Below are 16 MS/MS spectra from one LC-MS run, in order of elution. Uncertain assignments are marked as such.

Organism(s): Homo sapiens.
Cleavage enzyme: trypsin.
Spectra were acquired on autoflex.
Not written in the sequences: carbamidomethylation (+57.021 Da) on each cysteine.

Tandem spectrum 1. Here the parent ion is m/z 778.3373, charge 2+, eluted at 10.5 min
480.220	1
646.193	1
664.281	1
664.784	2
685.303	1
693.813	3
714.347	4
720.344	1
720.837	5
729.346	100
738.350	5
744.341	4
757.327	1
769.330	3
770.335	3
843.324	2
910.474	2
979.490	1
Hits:
- VEQNSRPVS[Phospho]CSGR 65%
- VEQNSRPVSCS[Phospho]GR 25%
The peaks do not settle the modification site.
Peak assignments under the best match: 729.346 precursor-H3PO4^2, 714.347 b6, 744.341 y7-H3PO4, 769.330 precursor-H2O^2, 910.474 b8, 664.784 y11^2+i, 646.193 y5, 979.490 b9-H3PO4, 664.281 y11^2

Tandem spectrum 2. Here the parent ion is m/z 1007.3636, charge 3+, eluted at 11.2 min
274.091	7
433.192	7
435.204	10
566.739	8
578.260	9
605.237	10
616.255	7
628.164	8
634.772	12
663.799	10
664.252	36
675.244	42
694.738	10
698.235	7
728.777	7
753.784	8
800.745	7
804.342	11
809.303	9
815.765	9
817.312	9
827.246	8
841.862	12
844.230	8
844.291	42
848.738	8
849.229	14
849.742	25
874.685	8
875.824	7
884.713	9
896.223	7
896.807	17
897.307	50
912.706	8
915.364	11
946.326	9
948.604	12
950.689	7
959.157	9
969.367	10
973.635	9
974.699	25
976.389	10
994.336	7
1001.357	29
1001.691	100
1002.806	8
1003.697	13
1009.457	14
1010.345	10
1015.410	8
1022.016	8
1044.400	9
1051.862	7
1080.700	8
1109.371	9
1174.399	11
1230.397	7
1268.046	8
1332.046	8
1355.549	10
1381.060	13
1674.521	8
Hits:
- EKEKEDDEEEEDEDAS[Phospho]GGDQDQEER 90%
Chemical formula: C112H171N32O64P
Error: -5.2 ppm
Bond coverage: 7 of 24
Order not fixed by the main ion series: E1-E9, D12-S16, G18-D19, Q20-D21, E23-R25
Peak assignments: 1001.691 precursor-NH3^3, 1001.357 precursor-H2O^3, 974.699 precursor-H3PO4^3, 804.342 y6, 976.389 y8, 809.303 b13-NH3^2, 815.765 y14^2, 566.739 b9^2, 1015.410 y9-H2O, 994.336 b16^2, 1230.397 b21^2, 433.192 y3

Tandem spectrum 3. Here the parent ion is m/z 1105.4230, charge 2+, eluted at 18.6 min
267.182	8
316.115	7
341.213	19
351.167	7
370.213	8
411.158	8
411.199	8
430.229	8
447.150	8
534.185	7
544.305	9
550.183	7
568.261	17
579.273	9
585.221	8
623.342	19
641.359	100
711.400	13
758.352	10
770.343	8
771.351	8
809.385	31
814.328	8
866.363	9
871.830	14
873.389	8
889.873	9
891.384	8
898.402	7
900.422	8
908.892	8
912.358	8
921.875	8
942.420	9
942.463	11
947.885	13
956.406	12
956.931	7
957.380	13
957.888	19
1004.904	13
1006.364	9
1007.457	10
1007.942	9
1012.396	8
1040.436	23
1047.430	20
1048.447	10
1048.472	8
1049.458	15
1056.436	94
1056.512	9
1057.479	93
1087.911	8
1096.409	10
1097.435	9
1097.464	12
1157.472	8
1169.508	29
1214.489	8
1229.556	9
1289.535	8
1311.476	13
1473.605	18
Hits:
- AQAVS[Phospho]EEEEEEEGKSSS[Phospho]PK 65%
- AQAVS[Phospho]EEEEEEEGKSS[Phospho]SPK 10%
- AQAVS[Phospho]EEEEEEEGKS[Phospho]SSPK 10%
The peaks do not settle the modification site.
Peak assignments under the best match: 1056.436 precursor-H3PO4^2, 871.830 y15-H3PO4^2, 1311.476 b11, 1096.409 precursor-H2O^2, 1157.472 y10, 585.221 y5, 411.158 y3, 370.213 b4, 770.343 y7

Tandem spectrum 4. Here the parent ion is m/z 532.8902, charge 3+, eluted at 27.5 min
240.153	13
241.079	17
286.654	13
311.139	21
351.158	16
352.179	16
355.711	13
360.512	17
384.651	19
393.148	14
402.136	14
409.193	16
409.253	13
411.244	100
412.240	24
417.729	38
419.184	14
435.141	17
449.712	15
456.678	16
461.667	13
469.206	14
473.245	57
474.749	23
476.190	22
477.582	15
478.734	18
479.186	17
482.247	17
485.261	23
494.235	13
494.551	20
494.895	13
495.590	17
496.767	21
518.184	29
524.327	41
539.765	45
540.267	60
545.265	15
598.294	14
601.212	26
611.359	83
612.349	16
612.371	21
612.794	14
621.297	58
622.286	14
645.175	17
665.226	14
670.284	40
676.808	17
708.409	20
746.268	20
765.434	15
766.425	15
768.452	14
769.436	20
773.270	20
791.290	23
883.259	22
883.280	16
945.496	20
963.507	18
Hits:
- QEYDES[Phospho]GPSIVHR 99%
Chemical formula: C64H98N19O27P
Error: -8.1 ppm
Bond coverage: 6 of 12
Order not fixed by the main ion series: Q1-E2, Y3-S6, V11-R13
Peak assignments: 411.244 y3, 611.359 y5, 540.267 y10-H3PO4^2+i, 621.297 y11-H3PO4^2, 539.765 y10-H3PO4^2, 524.327 y4, 670.284 y11^2, 417.729 y8-H3PO4^2, 518.184 b4-H2O, 708.409 y6, 482.247 y9-H3PO4^2, 241.079 b2-NH3, 765.434 y7

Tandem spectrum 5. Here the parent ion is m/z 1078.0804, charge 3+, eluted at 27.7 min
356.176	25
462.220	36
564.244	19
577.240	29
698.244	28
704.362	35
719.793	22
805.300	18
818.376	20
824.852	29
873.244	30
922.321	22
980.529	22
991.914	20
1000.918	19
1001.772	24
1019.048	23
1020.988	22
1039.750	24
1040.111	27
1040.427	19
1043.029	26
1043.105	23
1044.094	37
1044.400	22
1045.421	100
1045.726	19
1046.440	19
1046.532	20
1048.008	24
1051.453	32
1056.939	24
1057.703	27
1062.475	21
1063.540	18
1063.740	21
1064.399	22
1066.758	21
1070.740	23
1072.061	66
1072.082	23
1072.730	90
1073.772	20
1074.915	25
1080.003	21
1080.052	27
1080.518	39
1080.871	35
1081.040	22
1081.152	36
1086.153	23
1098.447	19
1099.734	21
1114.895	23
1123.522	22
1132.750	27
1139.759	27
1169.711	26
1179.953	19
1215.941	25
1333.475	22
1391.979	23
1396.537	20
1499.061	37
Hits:
- HVTLPSS[Phospho]PRSNT[Phospho]PMGDKDDDDDDDADEK 30%
- HVTLPSS[Phospho]PRS[Phospho]NTPMGDKDDDDDDDADEK 15%
The peaks do not settle the modification site.
Peak assignments under the best match: 1045.421 precursor-H3PO4^3, 462.220 y4, 704.362 b7-H3PO4, 1080.871 y19-NH3^2, 577.240 y5, 698.244 y12^2, 1215.941 y21^2, 1072.082 precursor-H2O^3, 922.321 y8, 1098.447 b19^2

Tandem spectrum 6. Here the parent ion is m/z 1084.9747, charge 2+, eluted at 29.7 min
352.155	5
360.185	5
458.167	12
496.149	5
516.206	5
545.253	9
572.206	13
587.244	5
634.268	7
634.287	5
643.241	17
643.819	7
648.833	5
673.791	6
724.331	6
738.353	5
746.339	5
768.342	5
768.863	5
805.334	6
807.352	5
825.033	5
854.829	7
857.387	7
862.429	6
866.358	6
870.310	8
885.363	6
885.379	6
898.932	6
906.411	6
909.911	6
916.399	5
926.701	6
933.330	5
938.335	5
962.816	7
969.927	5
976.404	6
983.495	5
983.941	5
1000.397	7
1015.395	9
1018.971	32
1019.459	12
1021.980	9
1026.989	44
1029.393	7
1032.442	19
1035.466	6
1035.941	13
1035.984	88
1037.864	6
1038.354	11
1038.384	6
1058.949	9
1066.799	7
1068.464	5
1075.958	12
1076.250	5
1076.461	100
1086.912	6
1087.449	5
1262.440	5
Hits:
- QAQQERDELADEIANS[Phospho]SGK 45%
- QAQQERDELADEIANSS[Phospho]GK 45%
The peaks do not settle the modification site.
Peak assignments under the best match: 1076.461 precursor-NH3^2, 1035.984 precursor-H3PO4^2, 643.241 y6, 572.206 y5, 458.167 y4, 1075.958 precursor-H2O^2, 857.387 y15^2, 1000.397 y9, 724.331 b6-NH3, 885.379 y8, 634.287 b11-NH3^2, 360.185 y4-H3PO4

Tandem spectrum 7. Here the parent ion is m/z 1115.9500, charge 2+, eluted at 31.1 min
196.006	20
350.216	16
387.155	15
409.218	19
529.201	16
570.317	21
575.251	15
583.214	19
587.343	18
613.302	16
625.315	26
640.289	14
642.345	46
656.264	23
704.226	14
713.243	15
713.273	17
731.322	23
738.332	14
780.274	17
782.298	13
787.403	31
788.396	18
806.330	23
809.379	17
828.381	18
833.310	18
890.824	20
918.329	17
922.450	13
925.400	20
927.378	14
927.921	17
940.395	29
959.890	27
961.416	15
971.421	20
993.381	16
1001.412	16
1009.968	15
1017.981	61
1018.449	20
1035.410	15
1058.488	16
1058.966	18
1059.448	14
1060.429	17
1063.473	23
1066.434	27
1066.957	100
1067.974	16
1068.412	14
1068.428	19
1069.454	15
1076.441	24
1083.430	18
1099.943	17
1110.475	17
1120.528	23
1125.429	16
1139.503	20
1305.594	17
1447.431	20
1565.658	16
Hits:
- IHVSDQELQS[Phospho]ANAS[Phospho]VDDSR 55%
- IHVSDQELQS[Phospho]ANASVDDS[Phospho]R 30%
- IHVSDQELQSANAS[Phospho]VDDS[Phospho]R 5%
The peaks do not settle the modification site.
Peak assignments under the best match: 1066.957 precursor-H3PO4^2, 731.322 y7-H3PO4, 1083.430 y10-H3PO4, 809.379 b7, 350.216 b3, 922.450 b8

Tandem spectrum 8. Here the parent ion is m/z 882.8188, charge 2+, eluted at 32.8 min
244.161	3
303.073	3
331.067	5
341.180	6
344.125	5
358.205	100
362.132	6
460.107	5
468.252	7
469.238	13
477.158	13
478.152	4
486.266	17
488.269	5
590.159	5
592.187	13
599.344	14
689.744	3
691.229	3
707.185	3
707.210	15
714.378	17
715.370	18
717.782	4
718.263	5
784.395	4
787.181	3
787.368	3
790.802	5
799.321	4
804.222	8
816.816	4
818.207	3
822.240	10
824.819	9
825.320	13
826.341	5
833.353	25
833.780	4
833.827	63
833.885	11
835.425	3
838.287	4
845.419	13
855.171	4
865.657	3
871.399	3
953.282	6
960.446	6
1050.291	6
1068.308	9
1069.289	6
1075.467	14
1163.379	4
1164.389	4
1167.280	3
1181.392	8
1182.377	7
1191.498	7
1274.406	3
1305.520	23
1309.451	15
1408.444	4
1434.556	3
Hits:
- S[Phospho]YEDDDDMDLQPNK 99%
Chemical formula: C68H102N17O34PS
Error: -0.2 ppm
Bond coverage: 10 of 13
Order not fixed by the main ion series: P12-K14
Peak assignments: 358.205 y3, 833.827 precursor-H3PO4^2, 1305.520 y11, 486.266 y4, 714.378 y6, 707.210 b6-H3PO4, 1309.451 b11-H3PO4, 599.344 y5, 1075.467 y9, 477.158 b4-H3PO4, 469.238 y4-NH3, 845.419 y7, 592.187 b5-H3PO4, 822.240 b7-H3PO4, 1068.308 b9-H3PO4, 1181.392 b10-H3PO4, 468.252 y4-H2O, 341.180 y3-NH3, 362.132 b3-H3PO4, 960.446 y8, 953.282 b8-H3PO4, 331.067 b2, 460.107 b3, 790.802 y13-NH3^2, 717.782 y12^2, 799.321 y13^2, 1434.556 y12, 787.181 b6-H2O, 303.073 a2

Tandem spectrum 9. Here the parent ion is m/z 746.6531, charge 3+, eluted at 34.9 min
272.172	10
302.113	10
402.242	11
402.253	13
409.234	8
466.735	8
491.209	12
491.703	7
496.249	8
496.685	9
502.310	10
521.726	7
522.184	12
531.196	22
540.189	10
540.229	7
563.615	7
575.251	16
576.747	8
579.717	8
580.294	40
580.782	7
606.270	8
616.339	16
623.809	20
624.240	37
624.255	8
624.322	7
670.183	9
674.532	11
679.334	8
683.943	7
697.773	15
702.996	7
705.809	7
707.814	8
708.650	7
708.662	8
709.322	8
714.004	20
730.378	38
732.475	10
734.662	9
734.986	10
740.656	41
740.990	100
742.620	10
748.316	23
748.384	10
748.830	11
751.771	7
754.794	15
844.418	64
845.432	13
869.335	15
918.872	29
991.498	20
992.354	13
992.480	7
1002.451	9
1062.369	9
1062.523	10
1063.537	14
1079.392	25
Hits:
- ETRHS[Phospho]WDSPAFNNDVVQR 70%
- ET[Phospho]RHSWDSPAFNNDVVQR 30%
The peaks do not settle the modification site.
Peak assignments under the best match: 740.990 precursor-NH3^3, 844.418 y7, 740.656 precursor-H2O^3, 580.294 y10^2, 730.378 y6, 624.240 b10^2, 918.872 b15^2, 1079.392 b8, 531.196 b8-H2O^2, 623.809 y11^2, 991.498 y8, 714.004 precursor-H3PO4^3, 575.251 b10-H3PO4^2, 616.339 y5, 754.794 b12^2, 697.773 b11^2, 869.335 b14^2, 992.354 b7, 491.209 b8-H3PO4^2, 402.242 y3, 1062.523 y9, 540.189 b8^2, 302.113 int. WD, 496.685 b7^2, 1062.369 b8-NH3, 579.717 b9-H2O^2, 496.249 y8^2, 705.809 b12-H3PO4^2

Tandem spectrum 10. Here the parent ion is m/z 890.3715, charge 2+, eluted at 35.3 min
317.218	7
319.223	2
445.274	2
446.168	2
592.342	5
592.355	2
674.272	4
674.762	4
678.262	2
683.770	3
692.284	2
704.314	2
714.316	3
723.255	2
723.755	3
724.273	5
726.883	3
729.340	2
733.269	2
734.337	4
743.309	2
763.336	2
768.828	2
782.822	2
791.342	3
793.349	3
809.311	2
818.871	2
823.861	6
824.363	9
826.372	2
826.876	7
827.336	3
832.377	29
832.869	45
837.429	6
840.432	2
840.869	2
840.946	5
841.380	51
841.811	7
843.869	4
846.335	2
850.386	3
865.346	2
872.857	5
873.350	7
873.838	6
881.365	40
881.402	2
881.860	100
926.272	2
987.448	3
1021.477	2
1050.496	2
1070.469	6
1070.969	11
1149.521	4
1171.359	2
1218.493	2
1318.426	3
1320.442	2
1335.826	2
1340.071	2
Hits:
- QSS[Phospho]SSRDDNMFQIGK 35%
- QSSS[Phospho]SRDDNMFQIGK 25%
- QSSSS[Phospho]RDDNMFQIGK 25%
- QS[Phospho]SSSRDDNMFQIGK 10%
The peaks do not settle the modification site.
Peak assignments under the best match: 881.860 precursor-NH3^2, 841.380 precursor-H3PO4^2, 881.365 precursor-H2O^2, 317.218 y3, 837.429 y7, 592.342 y5, 723.755 b12-NH3^2, 1318.426 b11-NH3, 782.822 y13^2, 723.255 b12-H2O^2, 1171.359 b10-NH3, 445.274 y4

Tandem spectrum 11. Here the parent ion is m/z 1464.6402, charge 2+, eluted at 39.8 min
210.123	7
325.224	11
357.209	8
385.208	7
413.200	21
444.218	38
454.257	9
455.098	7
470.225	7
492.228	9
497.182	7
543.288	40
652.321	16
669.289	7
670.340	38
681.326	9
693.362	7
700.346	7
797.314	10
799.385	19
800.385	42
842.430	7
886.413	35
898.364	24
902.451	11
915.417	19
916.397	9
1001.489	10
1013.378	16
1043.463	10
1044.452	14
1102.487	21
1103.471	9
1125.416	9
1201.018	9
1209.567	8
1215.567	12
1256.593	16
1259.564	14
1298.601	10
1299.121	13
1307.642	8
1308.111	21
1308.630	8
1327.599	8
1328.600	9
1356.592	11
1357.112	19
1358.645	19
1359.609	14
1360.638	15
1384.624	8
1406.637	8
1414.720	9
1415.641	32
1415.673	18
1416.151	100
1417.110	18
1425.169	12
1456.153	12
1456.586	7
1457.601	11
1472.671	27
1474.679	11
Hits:
- SEPVKEESSELEQPFAQDTSS[Phospho]VGPDR 75%
- SEPVKEESSELEQPFAQDTS[Phospho]SVGPDR 20%
The peaks do not settle the modification site.
Peak assignments under the best match: 1416.151 precursor-H3PO4^2+i, 800.385 y8-H3PO4, 543.288 y5, 444.218 y4, 670.340 b6, 886.413 b8, 1415.641 precursor-H3PO4^2, 1472.671 b13, 898.364 y8, 413.200 b4, 1102.487 b10, 799.385 b7, 915.417 y9-H3PO4, 1358.645 y13-H3PO4, 652.321 b6-H2O, 1013.378 y9, 1215.567 b11, 325.224 int. PVK, 1356.592 y24^2, 1457.601 y13+i, 797.314 y7, 1043.463 y10-H3PO4, 1328.600 b25-H3PO4^2, 1327.599 b12-NH3, 357.209 int. VKE, 1209.567 y22-H3PO4^2, 385.208 a4, 1456.586 y13

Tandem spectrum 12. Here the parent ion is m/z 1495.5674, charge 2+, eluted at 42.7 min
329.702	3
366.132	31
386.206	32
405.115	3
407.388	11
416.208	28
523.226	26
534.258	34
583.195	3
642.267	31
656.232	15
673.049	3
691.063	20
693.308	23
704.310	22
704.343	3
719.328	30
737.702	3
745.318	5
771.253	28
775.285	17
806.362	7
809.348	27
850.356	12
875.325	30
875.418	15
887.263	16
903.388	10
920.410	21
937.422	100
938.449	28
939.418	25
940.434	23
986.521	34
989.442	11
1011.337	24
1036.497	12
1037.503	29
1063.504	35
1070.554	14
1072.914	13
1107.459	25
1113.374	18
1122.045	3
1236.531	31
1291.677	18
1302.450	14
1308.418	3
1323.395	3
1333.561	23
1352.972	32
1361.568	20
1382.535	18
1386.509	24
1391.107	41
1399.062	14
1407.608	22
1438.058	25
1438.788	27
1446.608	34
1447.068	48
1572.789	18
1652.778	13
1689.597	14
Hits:
- RS[Phospho]STSGDT[Phospho]EEEEEEEVVPFSSDEQK 10%
- RSS[Phospho]TSGDT[Phospho]EEEEEEEVVPFSSDEQK 10%
- RSSTS[Phospho]GDT[Phospho]EEEEEEEVVPFSSDEQK 10%
- RSST[Phospho]SGDT[Phospho]EEEEEEEVVPFSSDEQK 5%
The peaks do not settle the modification site.
Peak assignments under the best match: 937.422 y8, 1446.608 precursor-H3PO4^2, 386.206 y3-H2O, 771.253 b7, 693.308 y6, 920.410 y8-NH3, 656.232 b6, 1036.497 y9

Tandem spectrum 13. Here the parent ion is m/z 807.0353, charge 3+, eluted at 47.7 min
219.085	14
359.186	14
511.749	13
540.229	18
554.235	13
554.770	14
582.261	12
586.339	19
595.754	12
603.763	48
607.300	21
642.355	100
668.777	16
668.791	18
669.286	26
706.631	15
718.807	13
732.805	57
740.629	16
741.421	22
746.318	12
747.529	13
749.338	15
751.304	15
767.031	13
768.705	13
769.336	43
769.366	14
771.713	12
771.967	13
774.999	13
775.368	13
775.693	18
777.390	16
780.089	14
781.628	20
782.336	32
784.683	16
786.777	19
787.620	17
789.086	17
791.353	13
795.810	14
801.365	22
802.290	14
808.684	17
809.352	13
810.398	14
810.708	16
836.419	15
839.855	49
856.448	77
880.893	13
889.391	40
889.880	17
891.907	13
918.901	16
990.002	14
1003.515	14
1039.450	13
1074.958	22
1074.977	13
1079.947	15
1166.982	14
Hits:
- KHPDADSLY[Phospho]VEEVDVGEIAPR 75%
- KHPDADS[Phospho]LYVEEVDVGEIAPR 15%
The peaks do not settle the modification site.
Peak assignments under the best match: 642.355 y6, 856.448 y8, 732.805 b12^2, 839.855 b14^2, 603.763 b10^2, 769.336 y13-H2O^2, 889.391 b15^2, 782.336 b13^2, 801.365 precursor-NH3^3, 741.421 y7, 607.300 y11^2, 554.235 b9^2

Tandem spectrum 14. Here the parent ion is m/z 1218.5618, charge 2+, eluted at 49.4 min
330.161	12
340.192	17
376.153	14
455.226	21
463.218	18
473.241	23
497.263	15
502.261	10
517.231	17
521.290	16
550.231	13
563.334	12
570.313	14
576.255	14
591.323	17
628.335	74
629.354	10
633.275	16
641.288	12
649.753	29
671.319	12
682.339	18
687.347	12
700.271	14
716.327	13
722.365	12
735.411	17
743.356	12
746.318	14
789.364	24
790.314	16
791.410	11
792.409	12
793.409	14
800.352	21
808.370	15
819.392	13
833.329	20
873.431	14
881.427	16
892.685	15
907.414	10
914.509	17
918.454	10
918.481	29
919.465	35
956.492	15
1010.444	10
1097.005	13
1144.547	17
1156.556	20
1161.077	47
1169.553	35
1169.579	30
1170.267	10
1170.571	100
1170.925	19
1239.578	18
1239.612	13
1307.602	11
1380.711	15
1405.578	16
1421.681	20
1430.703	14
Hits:
- KDLYANNVLSGGTT[Phospho]MYPGIADR 45%
- KDLYANNVLSGGT[Phospho]TMYPGIADR 25%
- KDLYANNVLS[Phospho]GGTTMYPGIADR 20%
The peaks do not settle the modification site.
Peak assignments under the best match: 628.335 y6, 1169.579 precursor-H3PO4^2, 918.481 b8, 800.352 y15-H2O^2, 463.218 int. DLYA, 340.192 b3-NH3, 591.323 b5, 1405.578 y13, 819.392 b7, 1097.005 y20^2, 687.347 b6-H2O, 1307.602 y13-H3PO4, 791.410 y7, 502.261 b4-H2O

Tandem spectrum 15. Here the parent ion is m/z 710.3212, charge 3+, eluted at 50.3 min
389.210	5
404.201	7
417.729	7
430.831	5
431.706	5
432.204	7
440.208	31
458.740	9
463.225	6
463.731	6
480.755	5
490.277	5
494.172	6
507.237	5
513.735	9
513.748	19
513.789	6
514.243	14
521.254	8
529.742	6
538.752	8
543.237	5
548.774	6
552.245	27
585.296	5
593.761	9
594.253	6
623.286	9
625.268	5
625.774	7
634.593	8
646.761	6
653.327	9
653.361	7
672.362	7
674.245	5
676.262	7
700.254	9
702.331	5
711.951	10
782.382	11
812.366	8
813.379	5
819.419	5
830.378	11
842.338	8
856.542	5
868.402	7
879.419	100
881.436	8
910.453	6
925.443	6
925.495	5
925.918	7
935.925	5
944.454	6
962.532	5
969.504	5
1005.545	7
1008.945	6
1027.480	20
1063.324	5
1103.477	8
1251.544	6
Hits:
- ITHS[Phospho]PLTICFPEYTGANK 80%
- IT[Phospho]HSPLTICFPEYTGANK 5%
The peaks do not settle the modification site.
Peak assignments under the best match: 879.419 y8, 440.208 y8^2, 552.245 b9^2, 513.748 y9^2, 782.382 y7, 830.378 b7, 593.761 y10^2, 653.327 y6, 812.366 b7-H2O, 1103.477 b9, 925.918 b16-H2O^2, 625.774 b10^2, 463.731 b8-H2O^2+i, 463.225 b8-H2O^2, 925.443 b8-H2O, 543.237 b9-H2O^2, 431.706 y8-NH3^2, 389.210 y4

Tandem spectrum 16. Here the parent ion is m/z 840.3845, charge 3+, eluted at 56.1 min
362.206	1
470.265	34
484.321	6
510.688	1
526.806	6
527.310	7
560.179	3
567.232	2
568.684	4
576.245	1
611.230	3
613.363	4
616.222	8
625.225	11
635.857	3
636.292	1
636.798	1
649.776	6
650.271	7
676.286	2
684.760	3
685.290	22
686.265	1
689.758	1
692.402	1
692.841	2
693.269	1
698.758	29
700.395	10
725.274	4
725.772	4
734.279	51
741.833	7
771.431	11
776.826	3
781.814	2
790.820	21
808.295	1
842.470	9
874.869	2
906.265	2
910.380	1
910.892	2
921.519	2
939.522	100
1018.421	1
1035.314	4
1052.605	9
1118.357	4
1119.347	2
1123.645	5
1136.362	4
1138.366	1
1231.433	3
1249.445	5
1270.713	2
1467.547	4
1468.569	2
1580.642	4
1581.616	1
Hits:
- RGS[Phospho]SGS[Phospho]VDETLFALPAASEPVIR 35%
- RGSS[Phospho]GS[Phospho]VDETLFALPAASEPVIR 35%
- RGS[Phospho]S[Phospho]GSVDETLFALPAASEPVIR 25%
The peaks do not settle the modification site.
Peak assignments under the best match: 939.522 y9, 734.279 b13^2, 470.265 y9^2, 698.758 b12^2, 685.290 b13-H3PO4^2, 790.820 b14^2, 625.225 b11^2, 771.431 y7, 700.395 y6, 842.470 y8, 1052.605 y10, 616.222 b11-H2O^2, 741.833 b14-H3PO4^2, 527.310 y10^2+i, 526.806 y10^2, 484.321 y4, 649.776 b12-H3PO4^2, 1249.445 b11, 1123.645 y11, 725.772 b13-NH3^2, 1118.357 b10-H2O, 725.274 b13-H2O^2, 1136.362 b10, 1467.547 b13, 613.363 y5, 1580.642 b14, 568.684 b10^2, 1035.314 b9, 635.857 y12^2, 1231.433 b11-H2O, 781.814 b14-H2O^2, 1270.713 y12, 874.869 b16^2, 906.265 b8, 921.519 y9-H2O, 689.758 b12-H2O^2, 362.206 int. TLF, 910.380 b17^2, 693.269 b7-H3PO4, 808.295 b8-H3PO4, 1018.421 b19^2, 692.402 y13^2